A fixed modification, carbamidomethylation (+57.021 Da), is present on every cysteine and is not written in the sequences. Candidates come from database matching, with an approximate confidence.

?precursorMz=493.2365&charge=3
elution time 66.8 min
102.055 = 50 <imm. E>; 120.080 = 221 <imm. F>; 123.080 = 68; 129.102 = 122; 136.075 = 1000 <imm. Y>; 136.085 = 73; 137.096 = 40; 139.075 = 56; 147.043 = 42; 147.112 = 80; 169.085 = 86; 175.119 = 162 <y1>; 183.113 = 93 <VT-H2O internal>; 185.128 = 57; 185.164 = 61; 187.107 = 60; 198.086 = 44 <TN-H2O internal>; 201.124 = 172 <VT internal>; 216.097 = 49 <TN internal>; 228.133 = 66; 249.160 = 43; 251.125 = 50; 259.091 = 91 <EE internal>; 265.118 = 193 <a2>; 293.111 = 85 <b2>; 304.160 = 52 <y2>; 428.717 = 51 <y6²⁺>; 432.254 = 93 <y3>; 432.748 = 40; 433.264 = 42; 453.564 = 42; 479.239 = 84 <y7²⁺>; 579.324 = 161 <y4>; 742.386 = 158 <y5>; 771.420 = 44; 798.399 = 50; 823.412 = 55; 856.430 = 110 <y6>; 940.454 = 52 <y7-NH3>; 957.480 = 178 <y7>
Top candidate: YEEVTNYFKER (99%)
Elemental formula: C67H96N16O22 | Mass error: -0.6 ppm | Share of listed intensity explained: 72% | Bond coverage: 8 of 10

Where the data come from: Recorded for this sample: organism: bacterioplankton community (unclassified bacteria); material: seawater, 0.2-3 µm filter fraction (free-living bacteria); setting: coastal North Sea, 1 m depth, spring phytoplankton bloom; time: sampling day 7; time of day: 9 pm (late); fraction: gel slice 20. Proteolytic enzyme: trypsin. How were the spectra acquired? On Q Exactive, using HCD.